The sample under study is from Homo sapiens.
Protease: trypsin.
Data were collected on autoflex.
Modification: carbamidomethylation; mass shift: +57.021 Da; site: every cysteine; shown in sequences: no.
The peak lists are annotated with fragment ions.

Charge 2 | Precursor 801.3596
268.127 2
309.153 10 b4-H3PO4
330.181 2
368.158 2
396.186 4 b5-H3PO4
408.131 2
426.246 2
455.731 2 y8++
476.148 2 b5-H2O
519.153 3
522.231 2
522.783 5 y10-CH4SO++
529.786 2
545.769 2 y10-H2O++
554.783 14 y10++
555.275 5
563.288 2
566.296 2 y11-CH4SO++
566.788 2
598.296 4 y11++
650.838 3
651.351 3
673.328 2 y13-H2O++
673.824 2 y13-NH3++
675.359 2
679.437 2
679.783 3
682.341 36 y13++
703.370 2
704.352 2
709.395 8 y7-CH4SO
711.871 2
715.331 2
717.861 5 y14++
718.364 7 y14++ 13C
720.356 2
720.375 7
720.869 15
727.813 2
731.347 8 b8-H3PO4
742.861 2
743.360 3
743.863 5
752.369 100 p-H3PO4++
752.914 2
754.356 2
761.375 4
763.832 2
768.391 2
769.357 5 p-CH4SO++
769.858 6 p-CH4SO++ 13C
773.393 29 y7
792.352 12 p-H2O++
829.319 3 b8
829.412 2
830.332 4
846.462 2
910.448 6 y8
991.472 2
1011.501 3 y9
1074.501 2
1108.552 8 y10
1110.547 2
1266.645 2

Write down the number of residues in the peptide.
Length: 15 residues.

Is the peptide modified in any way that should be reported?
Yes, record phosphorylation on S1 and oxidation on M12.

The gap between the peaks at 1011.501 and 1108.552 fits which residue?
The difference is 97.051, which corresponds to proline (P), residue mass 97.053.

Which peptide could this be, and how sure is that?
- S[Phospho]APASPTHPGLM[Oxidation]SPR, probability 0.99

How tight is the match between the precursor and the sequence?
-1.4 ppm, based on a calculated m/z of 801.3607.

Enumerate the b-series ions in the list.
b8.